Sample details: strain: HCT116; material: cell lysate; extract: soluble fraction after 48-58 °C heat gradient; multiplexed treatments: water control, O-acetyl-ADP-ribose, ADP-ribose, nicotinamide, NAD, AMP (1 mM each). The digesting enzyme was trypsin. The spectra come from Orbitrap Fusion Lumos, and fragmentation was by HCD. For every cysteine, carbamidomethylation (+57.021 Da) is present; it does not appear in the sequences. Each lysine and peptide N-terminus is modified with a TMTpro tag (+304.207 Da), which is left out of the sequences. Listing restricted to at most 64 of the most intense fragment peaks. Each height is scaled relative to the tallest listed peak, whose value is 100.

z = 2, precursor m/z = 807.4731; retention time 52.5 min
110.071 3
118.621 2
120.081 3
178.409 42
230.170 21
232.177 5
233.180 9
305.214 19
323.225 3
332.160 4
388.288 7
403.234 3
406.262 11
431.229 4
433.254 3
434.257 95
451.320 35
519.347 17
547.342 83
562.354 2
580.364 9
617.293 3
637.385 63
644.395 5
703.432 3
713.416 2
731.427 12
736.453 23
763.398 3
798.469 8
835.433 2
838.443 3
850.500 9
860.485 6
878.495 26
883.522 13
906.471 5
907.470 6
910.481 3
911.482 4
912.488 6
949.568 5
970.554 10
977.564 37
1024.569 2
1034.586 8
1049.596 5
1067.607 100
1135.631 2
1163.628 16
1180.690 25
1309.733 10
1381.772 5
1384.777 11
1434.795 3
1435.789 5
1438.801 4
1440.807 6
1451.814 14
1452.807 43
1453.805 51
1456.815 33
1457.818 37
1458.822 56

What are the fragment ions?
y1+ +K 451.32; y2+ +E 580.36; y3+ +G 637.39; y4+ +V 736.45; y5+ +F 883.52; y6+ +S 970.55; y7+ +P 1067.61; y8+ +L 1180.69; b1+ +E 434.26; b2+ +L 547.34; b3+ +P 644.40; b4+ +S 731.43; b5+ +F 878.50; b6+ +V 977.56; b7+ +G 1034.59; b8+ +E 1163.63; y2-H2O+ 562.35; y7-H2O+ 1049.60; b4-H2O+ 713.42; b5-H2O+ 860.49; a1+ 406.26; a2+ 519.35; a4+ 703.43; a5+ 850.50; a6+ 949.57; a8+ 1135.63; prec-H2O++ 798.47; internal PSF 332.16; internal PSFV 431.23; internal PSFVGE 617.29; Imm-F 120.08; whole tag 305.21

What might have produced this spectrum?
ELPSFVGEK
Probability correct: 0.99

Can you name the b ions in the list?
b1, b2, b3, b4, b5, b6, b7 and b8.

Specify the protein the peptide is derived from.
Protein S100-A2 (S100A2, P29034), residues 42 to 50.

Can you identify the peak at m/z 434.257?
m/z 434.257 is assigned as b1+, that is, the first residue (E), charge 1+.